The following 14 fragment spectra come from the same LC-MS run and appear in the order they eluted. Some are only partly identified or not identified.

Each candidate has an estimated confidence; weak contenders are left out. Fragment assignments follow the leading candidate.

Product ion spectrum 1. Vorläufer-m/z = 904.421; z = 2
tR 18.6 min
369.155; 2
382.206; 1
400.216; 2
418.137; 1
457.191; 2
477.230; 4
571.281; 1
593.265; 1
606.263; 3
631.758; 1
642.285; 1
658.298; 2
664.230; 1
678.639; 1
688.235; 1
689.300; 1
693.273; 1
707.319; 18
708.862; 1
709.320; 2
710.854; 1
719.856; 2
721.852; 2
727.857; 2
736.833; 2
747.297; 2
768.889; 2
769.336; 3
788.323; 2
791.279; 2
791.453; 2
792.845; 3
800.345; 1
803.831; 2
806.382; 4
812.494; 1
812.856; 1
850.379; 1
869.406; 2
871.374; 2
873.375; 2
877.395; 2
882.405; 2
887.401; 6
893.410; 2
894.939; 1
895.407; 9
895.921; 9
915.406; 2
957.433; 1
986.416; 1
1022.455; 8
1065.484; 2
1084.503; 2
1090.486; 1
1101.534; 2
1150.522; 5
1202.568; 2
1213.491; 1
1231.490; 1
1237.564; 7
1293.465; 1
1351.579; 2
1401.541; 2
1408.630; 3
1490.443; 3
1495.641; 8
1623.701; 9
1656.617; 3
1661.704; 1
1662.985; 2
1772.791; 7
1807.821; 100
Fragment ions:
477.230: y4
606.263: y5
707.319: y6
806.382: y7
893.410: y8
1022.455: y9
1150.522: y10
1237.564: y11
1351.579: y12
1408.630: y13
1495.641: y14
1623.701: y15
400.216: b4
571.281: b6
915.406: b9
1101.534: b11
1202.568: b12
1661.704: b16
689.300: y6-H2O
803.831: y15-NH3²⁺
382.206: b4-H2O
769.336: b8-NH3
1084.503: b11-NH3
895.407: parent-H2O²⁺
895.921: parent-NH3²⁺
1807.821: parent
Ranking:
1. ALQSGNSQESVTEQDSK (confidence 0.99)
Modifications: none; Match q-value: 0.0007; Order taken from the database: A1-L2, Q14-S16

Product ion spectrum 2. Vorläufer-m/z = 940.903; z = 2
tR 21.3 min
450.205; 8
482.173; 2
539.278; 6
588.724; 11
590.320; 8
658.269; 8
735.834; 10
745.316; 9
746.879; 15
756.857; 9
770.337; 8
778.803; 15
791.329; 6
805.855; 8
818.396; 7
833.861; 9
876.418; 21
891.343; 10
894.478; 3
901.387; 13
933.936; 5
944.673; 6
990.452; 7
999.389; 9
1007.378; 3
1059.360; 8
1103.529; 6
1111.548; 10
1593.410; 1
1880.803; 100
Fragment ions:
590.320: y5
990.452: y9
1103.529: y10
891.343: b8
Ranking:
1. SQGDM(ox)QDLNGNN(deam)QSVTR (confidence 0.65)
2. SQGDM(ox)QDLNGN(deam)NQSVTR (confidence 0.15)
3. SQGDM(ox)QDLN(deam)GNNQSVTR (confidence 0.05)
4. other (confidence 0.15)

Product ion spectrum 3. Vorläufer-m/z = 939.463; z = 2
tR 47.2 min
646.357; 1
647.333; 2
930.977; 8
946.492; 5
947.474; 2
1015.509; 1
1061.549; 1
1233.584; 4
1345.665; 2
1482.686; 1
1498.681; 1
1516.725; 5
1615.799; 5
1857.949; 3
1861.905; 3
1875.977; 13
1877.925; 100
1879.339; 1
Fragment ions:
647.333: y5
946.492: y8
1345.665: y12
1516.725: y14
1615.799: y15
646.357: b6
1877.925: parent
Ranking:
1. VYVGNLGNN(deam)GNKTELER (confidence 0.75)
2. VYVGNLGNNGN(deam)KTELER (confidence 0.10)
3. VYVGNLGN(deam)NGNKTELER (confidence 0.05)

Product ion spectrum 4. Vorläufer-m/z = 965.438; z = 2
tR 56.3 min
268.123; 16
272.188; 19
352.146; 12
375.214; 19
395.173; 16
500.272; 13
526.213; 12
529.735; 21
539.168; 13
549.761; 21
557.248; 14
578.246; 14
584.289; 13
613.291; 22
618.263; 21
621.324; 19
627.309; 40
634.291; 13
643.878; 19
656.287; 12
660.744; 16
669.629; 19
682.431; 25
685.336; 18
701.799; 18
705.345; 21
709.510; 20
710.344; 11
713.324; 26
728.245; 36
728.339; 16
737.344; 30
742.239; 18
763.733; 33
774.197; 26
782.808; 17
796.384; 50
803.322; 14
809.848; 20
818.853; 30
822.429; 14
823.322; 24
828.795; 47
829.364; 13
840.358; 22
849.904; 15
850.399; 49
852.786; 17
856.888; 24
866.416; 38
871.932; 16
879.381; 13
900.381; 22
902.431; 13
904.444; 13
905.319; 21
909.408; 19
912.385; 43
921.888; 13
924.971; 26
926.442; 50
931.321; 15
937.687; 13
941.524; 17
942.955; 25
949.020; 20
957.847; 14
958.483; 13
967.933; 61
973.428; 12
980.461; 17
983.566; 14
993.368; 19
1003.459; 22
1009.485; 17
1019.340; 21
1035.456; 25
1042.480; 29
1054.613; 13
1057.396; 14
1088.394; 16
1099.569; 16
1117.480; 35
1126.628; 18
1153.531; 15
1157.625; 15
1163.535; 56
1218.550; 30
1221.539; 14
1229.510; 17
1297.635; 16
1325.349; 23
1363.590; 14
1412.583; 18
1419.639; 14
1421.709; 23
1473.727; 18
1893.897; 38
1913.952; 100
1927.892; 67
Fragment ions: none made
Ranking: unknown

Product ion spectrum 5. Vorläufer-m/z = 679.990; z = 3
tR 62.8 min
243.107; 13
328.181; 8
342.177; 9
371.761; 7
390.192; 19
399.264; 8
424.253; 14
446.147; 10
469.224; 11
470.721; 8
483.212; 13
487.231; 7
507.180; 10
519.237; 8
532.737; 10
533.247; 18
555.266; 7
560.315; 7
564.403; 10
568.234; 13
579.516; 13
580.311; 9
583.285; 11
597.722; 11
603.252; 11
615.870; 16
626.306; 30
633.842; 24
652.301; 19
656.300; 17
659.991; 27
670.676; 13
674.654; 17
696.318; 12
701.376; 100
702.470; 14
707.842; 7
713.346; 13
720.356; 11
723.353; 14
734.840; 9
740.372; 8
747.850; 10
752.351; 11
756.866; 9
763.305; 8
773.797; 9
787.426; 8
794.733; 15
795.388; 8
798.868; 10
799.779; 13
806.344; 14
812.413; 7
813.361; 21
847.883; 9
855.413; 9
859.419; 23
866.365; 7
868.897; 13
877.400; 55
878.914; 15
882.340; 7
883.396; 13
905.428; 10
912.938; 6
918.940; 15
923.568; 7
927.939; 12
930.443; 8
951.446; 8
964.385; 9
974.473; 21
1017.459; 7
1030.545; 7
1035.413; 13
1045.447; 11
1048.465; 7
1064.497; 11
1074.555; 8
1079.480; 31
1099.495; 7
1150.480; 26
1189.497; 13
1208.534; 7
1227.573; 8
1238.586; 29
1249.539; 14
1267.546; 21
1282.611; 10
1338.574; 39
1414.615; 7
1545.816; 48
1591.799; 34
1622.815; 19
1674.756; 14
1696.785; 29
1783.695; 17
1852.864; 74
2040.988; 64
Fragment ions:
701.376: y7
974.473: y10
1696.785: y17
877.400: y18²⁺
1852.864: y19
342.177: b4
713.346: b8
812.413: b9
1064.497: b11
1208.534: y12-H2O
747.850: y15-NH3²⁺
868.897: y18-NH3²⁺
696.318: b8-NH3
795.388: b9-NH3
1249.539: b13-NH3
243.107: int GGQ
Ranking:
1. GQVGGQVSVEVDSAPGTDLAK and an aluminium ion in place of three protons (+23.958 Da), position not fixed by the fragments (confidence 0.40)
2. other (confidence 0.60)

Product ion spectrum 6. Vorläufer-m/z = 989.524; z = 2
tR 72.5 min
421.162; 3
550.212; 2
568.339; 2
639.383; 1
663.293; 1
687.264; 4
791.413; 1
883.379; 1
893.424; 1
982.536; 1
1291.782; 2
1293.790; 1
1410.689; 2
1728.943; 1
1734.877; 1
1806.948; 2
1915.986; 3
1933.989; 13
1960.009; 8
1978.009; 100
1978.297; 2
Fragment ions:
568.339: y5
639.383: y6
883.379: b8
1410.689: b13
1734.877: b16
Ranking:
1. VAPEEHPTLLTEAPLNPK, carrying a sodium ion in place of a proton (+21.982 Da) at an undetermined site (confidence 0.40)
2. other (confidence 0.60)

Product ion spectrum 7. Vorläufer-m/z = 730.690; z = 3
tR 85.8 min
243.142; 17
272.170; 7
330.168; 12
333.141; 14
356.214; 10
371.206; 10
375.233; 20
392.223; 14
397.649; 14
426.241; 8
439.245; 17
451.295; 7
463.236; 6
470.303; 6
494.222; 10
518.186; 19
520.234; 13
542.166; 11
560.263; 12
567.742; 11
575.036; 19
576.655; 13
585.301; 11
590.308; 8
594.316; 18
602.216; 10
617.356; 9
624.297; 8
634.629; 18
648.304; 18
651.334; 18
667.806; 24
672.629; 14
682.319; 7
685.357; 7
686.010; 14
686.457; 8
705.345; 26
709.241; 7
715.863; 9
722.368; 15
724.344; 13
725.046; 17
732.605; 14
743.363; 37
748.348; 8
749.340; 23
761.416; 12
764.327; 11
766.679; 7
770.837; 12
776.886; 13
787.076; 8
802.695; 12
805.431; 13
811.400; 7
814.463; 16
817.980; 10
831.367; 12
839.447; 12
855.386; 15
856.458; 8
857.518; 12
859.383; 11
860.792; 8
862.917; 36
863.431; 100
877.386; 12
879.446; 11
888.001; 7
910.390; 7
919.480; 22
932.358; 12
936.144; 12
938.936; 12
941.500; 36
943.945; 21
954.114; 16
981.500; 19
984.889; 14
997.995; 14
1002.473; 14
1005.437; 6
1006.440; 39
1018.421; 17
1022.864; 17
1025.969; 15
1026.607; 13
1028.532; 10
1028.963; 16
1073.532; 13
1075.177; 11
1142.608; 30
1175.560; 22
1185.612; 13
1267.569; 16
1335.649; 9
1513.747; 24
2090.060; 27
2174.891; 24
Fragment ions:
520.234: y4
748.348: y6
877.386: y7
1005.437: y8
624.297: y10²⁺
667.806: y11²⁺
724.344: y12²⁺
743.363: b6
856.458: b7
1185.612: b10
943.945: b16²⁺
859.383: y7-H2O
494.222: y8-H2O²⁺
463.236: b8-H2O²⁺
Ranking:
1. RELESQISELQEDLESER (confidence 0.80)
2. other (confidence 0.20)

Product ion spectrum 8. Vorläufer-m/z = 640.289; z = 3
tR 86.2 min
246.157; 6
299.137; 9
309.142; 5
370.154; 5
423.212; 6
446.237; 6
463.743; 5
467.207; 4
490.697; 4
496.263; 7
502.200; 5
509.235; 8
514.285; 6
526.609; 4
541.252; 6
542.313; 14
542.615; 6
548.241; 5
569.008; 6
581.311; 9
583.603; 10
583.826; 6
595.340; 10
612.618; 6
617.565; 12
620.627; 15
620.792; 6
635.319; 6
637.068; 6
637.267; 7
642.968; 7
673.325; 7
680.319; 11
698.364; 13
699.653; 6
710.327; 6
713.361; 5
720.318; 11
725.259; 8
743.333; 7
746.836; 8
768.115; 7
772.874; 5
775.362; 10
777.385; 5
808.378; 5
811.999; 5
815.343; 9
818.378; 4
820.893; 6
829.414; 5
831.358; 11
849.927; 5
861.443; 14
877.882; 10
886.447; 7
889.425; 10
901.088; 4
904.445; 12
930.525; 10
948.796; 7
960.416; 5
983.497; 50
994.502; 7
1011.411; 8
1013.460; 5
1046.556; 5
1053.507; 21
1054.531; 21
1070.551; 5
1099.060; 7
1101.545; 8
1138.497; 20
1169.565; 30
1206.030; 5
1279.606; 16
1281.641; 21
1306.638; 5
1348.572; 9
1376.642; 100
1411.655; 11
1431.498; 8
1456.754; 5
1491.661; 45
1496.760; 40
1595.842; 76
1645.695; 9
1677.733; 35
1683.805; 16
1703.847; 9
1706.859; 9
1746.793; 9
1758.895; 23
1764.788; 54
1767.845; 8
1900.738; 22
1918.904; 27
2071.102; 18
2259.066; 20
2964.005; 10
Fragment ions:
496.263: y4
423.212: y6²⁺
960.416: y7
1376.642: y10
1491.661: y11
1677.733: y12
1764.788: y13
680.319: y10-NH3²⁺
1746.793: y13-H2O
Ranking:
1. GPSWDP(ox)FRDWYPHSR (confidence 0.30)
2. GPSWDPFRDW(ox)YPHSR (confidence 0.10)
3. other (confidence 0.60)

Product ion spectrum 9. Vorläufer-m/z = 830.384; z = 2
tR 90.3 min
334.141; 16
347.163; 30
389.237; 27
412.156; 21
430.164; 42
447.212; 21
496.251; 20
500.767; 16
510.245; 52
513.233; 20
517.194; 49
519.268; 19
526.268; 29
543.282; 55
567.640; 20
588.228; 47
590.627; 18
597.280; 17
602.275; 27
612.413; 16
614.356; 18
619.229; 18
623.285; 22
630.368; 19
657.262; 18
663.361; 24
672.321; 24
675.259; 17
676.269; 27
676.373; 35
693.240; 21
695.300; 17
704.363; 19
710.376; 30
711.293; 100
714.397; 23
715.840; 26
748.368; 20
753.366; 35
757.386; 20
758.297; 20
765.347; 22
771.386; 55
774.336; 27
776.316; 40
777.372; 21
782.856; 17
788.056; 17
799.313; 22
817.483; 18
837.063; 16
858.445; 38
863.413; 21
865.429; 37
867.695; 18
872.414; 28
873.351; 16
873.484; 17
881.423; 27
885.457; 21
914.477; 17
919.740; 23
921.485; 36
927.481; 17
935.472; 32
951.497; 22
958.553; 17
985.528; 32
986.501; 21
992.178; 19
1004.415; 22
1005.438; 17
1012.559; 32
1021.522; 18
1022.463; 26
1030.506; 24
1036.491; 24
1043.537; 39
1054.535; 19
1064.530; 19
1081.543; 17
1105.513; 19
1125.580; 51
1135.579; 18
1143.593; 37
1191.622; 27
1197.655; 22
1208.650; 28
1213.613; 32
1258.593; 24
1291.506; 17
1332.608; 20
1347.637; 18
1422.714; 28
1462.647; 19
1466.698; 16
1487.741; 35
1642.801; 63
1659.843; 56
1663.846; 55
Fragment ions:
430.164: y3
517.194: y4
588.228: y5
675.259: y6
776.316: y7
1004.415: y9
543.282: b6
771.386: b8
985.528: b10
1143.593: b12
412.156: y3-H2O
657.262: y6-H2O
758.297: y7-H2O
753.366: b8-H2O
1054.535: b11-H2O
1125.580: b12-H2O
Ranking:
1. LGISGDIDLTSASYTM(ox) (confidence 0.99)
Modifications: oxidation on M16; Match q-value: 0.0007; Order taken from the database: L1-D6, Y14-M16

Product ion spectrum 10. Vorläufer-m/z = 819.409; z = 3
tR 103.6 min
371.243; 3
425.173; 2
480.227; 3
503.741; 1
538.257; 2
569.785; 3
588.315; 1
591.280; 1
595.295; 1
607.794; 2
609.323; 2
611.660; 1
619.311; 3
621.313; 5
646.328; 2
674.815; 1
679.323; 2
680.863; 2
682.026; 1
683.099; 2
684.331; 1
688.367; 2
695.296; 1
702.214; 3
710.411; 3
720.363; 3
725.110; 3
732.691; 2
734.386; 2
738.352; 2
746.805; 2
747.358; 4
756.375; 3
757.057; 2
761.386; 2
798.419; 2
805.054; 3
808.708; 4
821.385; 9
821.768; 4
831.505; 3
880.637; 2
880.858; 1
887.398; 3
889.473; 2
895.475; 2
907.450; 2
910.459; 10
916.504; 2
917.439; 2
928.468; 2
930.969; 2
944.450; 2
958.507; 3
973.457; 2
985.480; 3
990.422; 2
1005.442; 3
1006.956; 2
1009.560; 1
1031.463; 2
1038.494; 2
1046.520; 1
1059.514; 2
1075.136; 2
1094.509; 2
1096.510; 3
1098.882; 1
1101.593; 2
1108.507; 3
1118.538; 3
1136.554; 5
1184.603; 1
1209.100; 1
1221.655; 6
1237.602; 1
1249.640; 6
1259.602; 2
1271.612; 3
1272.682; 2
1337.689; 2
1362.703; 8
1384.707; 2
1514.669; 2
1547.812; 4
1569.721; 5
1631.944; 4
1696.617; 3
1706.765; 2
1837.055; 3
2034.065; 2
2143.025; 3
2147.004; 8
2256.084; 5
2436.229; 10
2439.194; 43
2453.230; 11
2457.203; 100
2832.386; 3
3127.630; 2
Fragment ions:
619.311: y5
747.358: y6
1184.603: y10
621.313: y11²⁺
2256.084: y20
887.398: b8
607.794: b11²⁺
1271.612: b12
1384.707: b13
684.331: b13-NH3²⁺
910.459: b17-NH3²⁺
Ranking:
1. KANDITDEVLDGLNPIQTDVER with an M+1 precursor (confidence 0.20)
2. KANDITDEVLDGLN(deam)PIQTDVER (confidence 0.10)
3. other (confidence 0.70)

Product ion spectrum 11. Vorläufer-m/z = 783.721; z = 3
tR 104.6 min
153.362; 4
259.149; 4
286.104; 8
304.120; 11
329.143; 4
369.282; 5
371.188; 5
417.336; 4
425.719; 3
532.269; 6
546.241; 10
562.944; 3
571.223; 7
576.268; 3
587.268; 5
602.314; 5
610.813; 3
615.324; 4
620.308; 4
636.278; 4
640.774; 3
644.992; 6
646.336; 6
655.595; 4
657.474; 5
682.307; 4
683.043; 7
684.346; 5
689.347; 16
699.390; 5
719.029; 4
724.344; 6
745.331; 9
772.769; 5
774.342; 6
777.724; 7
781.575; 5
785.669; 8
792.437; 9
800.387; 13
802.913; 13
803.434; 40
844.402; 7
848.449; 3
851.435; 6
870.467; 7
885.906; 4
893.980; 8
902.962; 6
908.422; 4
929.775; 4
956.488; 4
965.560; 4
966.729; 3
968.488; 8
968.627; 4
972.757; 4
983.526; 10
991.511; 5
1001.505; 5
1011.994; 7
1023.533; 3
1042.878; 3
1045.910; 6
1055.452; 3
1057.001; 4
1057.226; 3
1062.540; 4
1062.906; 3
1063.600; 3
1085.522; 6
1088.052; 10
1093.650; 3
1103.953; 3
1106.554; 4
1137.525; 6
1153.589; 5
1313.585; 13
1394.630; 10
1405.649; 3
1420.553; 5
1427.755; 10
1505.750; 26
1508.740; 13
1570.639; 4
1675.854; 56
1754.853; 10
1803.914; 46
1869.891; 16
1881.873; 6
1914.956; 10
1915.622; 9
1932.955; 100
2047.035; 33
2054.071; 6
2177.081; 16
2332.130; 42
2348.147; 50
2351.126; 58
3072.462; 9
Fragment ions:
1062.540: y9
689.347: y12²⁺
1505.750: y13
802.913: y14²⁺
1675.854: y15
1803.914: y16
1932.955: y17
1023.533: y18²⁺
1088.052: y19²⁺
304.120: b3
546.241: b5
745.331: b7
844.402: b8
1914.956: y17-H2O
286.104: b3-H2O
777.724: parent-H2O³⁺
329.143: int EQA
371.188: int IEQ
Ranking:
1. SSEIEQAVQSLDRN(deam)GVDLLM(ox)K (confidence 0.65)
2. other (confidence 0.35)

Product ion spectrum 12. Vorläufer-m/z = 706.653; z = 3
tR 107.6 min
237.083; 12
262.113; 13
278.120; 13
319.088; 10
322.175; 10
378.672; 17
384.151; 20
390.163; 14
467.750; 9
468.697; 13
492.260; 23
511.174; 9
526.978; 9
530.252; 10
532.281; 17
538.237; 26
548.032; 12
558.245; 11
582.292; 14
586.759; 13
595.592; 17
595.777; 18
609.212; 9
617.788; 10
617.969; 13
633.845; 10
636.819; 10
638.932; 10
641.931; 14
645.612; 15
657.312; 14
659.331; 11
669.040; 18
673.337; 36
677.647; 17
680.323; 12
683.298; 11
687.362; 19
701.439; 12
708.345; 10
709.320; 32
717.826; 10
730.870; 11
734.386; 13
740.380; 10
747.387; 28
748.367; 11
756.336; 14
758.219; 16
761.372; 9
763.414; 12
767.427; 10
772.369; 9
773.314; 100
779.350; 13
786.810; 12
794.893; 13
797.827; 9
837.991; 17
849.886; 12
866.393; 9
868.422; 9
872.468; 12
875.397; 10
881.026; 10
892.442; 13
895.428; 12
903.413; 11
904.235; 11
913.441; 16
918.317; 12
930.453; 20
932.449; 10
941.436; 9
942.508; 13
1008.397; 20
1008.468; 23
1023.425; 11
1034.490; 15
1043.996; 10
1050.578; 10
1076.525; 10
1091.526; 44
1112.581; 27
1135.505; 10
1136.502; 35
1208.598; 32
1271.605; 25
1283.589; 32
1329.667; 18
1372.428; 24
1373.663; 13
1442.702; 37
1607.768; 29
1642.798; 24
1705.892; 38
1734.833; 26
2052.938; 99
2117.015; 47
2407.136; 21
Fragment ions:
384.151: y3
773.314: y6
530.252: b5
756.336: b7
378.672: b7²⁺
1135.505: b10
673.337: b12²⁺
1442.702: b13
1734.833: b15
941.436: b16²⁺
709.320: y6-CH4SO
794.893: b14-NH3²⁺
932.449: b16-H2O²⁺
Ranking:
1. TNGKEPELLEPIPYEFM(ox)A with an aluminium ion in place of three protons (+23.958 Da); the site is not settled (confidence 0.40)
2. other (confidence 0.60)

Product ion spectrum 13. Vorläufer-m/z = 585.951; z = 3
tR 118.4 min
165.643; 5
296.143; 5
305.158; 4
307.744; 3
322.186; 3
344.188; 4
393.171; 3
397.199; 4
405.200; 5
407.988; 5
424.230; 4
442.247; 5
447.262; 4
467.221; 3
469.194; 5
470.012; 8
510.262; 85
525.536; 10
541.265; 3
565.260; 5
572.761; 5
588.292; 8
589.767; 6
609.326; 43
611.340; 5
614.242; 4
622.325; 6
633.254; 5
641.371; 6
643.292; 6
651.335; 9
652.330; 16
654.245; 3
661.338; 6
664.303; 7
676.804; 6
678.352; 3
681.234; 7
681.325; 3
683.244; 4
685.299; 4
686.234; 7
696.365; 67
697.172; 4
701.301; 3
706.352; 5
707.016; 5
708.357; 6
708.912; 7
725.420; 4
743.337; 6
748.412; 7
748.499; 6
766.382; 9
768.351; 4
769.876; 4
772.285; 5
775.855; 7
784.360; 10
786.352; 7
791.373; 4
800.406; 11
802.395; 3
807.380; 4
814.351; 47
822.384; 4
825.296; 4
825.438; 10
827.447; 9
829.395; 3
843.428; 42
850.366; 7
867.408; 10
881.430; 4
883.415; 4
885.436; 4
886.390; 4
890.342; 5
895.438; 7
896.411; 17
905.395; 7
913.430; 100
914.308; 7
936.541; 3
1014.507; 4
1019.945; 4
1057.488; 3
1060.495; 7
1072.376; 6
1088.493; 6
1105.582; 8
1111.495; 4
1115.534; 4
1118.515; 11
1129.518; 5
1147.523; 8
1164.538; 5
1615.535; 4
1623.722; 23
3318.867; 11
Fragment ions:
322.186: y2
510.262: y4
609.326: y5
696.365: y6
843.428: y7
1105.582: y9
814.351: b7
913.430: b8
1060.495: b9
1147.523: b10
305.158: y2-NH3
678.352: y6-H2O
825.438: y7-H2O
1129.518: b10-H2O
Ranking:
1. ISLSPEYVFSVSTFR with an aluminium ion in place of three protons (+23.958 Da) (unlocalised) (confidence 0.90)

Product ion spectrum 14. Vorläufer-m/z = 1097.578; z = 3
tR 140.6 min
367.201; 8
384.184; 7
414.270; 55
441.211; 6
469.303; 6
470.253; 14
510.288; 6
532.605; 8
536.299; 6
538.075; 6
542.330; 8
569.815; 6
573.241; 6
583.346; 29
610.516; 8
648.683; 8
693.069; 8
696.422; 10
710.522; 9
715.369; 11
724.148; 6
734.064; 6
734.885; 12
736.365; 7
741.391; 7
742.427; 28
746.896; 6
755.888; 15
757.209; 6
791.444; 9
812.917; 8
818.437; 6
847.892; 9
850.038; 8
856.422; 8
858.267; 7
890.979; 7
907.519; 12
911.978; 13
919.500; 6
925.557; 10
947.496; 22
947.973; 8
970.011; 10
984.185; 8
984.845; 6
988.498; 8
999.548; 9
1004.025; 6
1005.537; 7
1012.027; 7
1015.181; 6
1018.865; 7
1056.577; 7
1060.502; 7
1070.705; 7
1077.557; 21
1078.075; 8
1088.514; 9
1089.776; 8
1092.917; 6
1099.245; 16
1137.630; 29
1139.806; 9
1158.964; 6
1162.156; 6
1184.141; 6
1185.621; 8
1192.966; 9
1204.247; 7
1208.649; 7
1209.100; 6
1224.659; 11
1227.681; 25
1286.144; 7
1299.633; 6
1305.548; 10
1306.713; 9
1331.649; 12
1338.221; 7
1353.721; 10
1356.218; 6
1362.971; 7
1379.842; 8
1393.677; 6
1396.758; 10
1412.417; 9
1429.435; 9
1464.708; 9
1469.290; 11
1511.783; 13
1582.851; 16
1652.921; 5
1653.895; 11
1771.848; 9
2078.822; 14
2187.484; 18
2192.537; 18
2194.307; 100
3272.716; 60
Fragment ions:
414.270: y4
542.330: y5
1137.630: y11
1224.659: y12
755.888: y15²⁺
911.978: y18²⁺
947.496: y19²⁺
1012.027: y20²⁺
470.253: b5
583.346: b6
696.422: b7
1652.921: b16
746.896: y15-H2O²⁺
907.519: b9-H2O
Ranking:
1. LLDAGIITQETLEALAQGTQSPAQVAEQPAVK (confidence 0.90)
Modifications: none; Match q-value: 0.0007; Order taken from the database: L1-G5, T8-L12, L15-A16, G18-Q20, P22-E27, P29-K32

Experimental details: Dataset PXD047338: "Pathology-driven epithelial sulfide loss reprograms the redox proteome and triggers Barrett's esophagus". Material from Homo sapiens was analysed. Experimental condition: material: esophageal biopsy. Digestion enzyme: trypsin. Tandem mass spectra were obtained on timsTOF Pro 2.